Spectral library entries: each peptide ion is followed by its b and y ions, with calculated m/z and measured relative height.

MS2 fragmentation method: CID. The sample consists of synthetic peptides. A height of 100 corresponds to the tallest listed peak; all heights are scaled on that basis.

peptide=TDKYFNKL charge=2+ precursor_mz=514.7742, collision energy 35
```text
217.08 [14] <b2>
254.62 [2] <b4(2+)>
260.20 [13] <y2>
261.16 [3] <y4(2+)>
328.16 [3] <b5(2+)>
342.69 [1] <y5(2+)>
345.18 [12] <b3>
374.24 [14] <y3>
385.18 [3] <b6(2+)>
406.74 [100] <y6(2+)>
449.23 [36] <b7(2+)>
464.25 [22] <y7(2+)>
508.24 [25] <b4>
521.31 [12] <y4>
655.31 [20] <b5>
684.37 [65] <y5>
769.35 [24] <b6>
812.47 [23] <y6>
897.45 [16] <b7>
927.49 [2] <y7>
```

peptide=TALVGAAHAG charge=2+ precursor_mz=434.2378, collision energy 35
```text
147.08 [2] <y2>
173.09 [16] <b2>
213.61 [4] <y5(2+)>
284.14 [3] <y3>
286.18 [33] <b3>
348.20 [18] <y8(2+)>
355.17 [10] <y4>
361.20 [8] <b8(2+)>
383.71 [8] <y9(2+)>
385.24 [54] <b4>
396.72 [6] <b9(2+)>
426.21 [10] <y5>
442.27 [5] <b5>
483.23 [100] <y6>
513.30 [9] <b6>
582.30 [53] <y7>
584.34 [2] <b7>
695.38 [39] <y8>
721.40 [4] <b8>
```

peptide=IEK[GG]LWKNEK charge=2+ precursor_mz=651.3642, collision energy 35
```text
243.13 [5] <b2>
259.65 [4] <y4(2+)>
276.16 [6] <y2>
299.68 [3] <b4(2+)>
390.20 [19] <y3>
409.23 [1] <y6(2+)>
485.27 [31] <b3>
513.79 [1] <b7(2+)>
518.29 [28] <y4>
530.30 [100] <y7(2+)>
578.31 [10] <b8(2+)>
594.82 [77] <y8(2+)>
598.36 [28] <b4>
704.37 [46] <y5>
784.44 [22] <b5>
817.46 [31] <y6>
912.53 [8] <b6>
1026.57 [9] <b7>
1059.59 [21] <y7>
1155.62 [24] <b8>
1188.64 [2] <y8>
```

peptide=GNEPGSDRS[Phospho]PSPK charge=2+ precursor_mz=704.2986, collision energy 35
```text
244.17 [7] <y2>
301.11 [5] <b3>
331.20 [21] <y3>
428.25 [9] <y4>
455.19 [3] <b5>
505.72 [100] <y9(2+)>
539.20 [3] <b10(2+)>
542.22 [2] <b6>
554.25 [73] <y10(2+)>
582.72 [3] <b11(2+)>
618.77 [6] <y11(2+)>
631.25 [6] <b12(2+)>
657.25 [31] <b7>
751.35 [2] <y6>
813.35 [3] <b8>
953.41 [2] <y8>
980.35 [5] <b9>
1010.43 [4] <y9>
1077.40 [1] <b10>
1107.48 [5] <y10>
1164.43 [5] <b11>
```

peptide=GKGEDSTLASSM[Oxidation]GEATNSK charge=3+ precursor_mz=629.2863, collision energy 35
```text
186.12 [2] <b2>
234.14 [8] <y2>
348.19 [16] <y3>
372.19 [4] <b4>
394.69 [3] <b8(2+)>
427.19 [19] <y8(2+)>
430.21 [12] <b9(2+)>
449.24 [29] <y4>
470.71 [29] <y9(2+)>
473.73 [8] <b10(2+)>
487.21 [11] <b5>
514.22 [42] <y10(2+)>
517.24 [8] <b11(2+)>
520.27 [55] <y5>
549.74 [19] <y11(2+)>
574.25 [3] <b6>
590.76 [32] <b12(2+)>
606.28 [13] <y12(2+)>
619.27 [9] <b13(2+)>
649.32 [15] <y6>
656.81 [5] <y13(2+)>
675.29 [23] <b7>
683.79 [31] <b14(2+)>
700.32 [5] <y14(2+)>
706.34 [100] <y7>
719.31 [17] <b15(2+)>
757.84 [2] <y15(2+)>
769.84 [18] <b16(2+)>
788.38 [35] <b8>
826.86 [20] <b17(2+)>
850.87 [3] <y17(2+)>
853.37 [32] <y8>
859.42 [51] <b9>
870.37 [8] <b18(2+)>
940.40 [18] <y9>
946.45 [17] <b10>
1027.44 [23] <y10>
1033.48 [9] <b11>
1098.47 [5] <y11>
```

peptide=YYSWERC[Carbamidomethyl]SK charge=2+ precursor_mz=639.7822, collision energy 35
```text
234.14 [3] <y2>
327.13 [17] <b2>
394.18 [6] <y3>
414.17 [10] <b3>
433.20 [6] <y6(2+)>
476.72 [90] <y7(2+)>
550.28 [40] <y4>
558.25 [50] <y8(2+)>
566.73 [4] <b8(2+)>
679.32 [26] <y5>
729.29 [4] <b5>
865.40 [32] <y6>
885.39 [8] <b6>
952.43 [100] <y7>
1045.42 [7] <b7>
1115.49 [5] <y8>
1132.45 [17] <b8>
```

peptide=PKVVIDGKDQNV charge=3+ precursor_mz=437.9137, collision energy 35
```text
226.15 [1] <b2>
232.13 [2] <y2>
269.19 [6] <b5(2+)>
325.22 [1] <b3>
326.71 [10] <b6(2+)>
355.22 [1] <b7(2+)>
360.19 [1] <y3>
388.18 [18] <y7(2+)>
419.26 [3] <b8(2+)>
424.29 [3] <b4>
476.78 [4] <b9(2+)>
537.38 [4] <b5>
540.81 [11] <b10(2+)>
597.83 [100] <b11(2+)>
603.31 [1] <y5>
607.84 [2] <y11(2+)>
652.40 [3] <b6>
660.33 [6] <y6>
775.36 [6] <y7>
```

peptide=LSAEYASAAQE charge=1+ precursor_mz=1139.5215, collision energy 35
```text
401.20 [1] <b4>
418.19 [1] <y4>
505.23 [13] <y5>
564.27 [4] <b5>
576.26 [13] <y6>
635.30 [17] <b6>
722.34 [13] <b7>
739.33 [13] <y7>
793.37 [54] <b8>
864.41 [77] <b9>
868.37 [5] <y8>
939.41 [8] <y9>
992.47 [100] <b10>
```

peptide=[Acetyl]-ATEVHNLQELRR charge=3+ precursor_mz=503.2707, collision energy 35
```text
175.12 [4] <y1>
215.10 [6] <b2>
222.66 [9] <y3(2+)>
344.15 [15] <b3>
351.21 [2] <y5(2+)>
407.75 [6] <y6(2+)>
443.21 [6] <b4>
444.30 [4] <y3>
464.77 [30] <y7(2+)>
468.23 [4] <b8(2+)>
533.30 [100] <y8(2+)>
573.35 [2] <y4>
580.27 [4] <b5>
582.83 [85] <y9(2+)>
647.35 [72] <y10(2+)>
667.35 [9] <b11(2+)>
697.88 [72] <y11(2+)>
```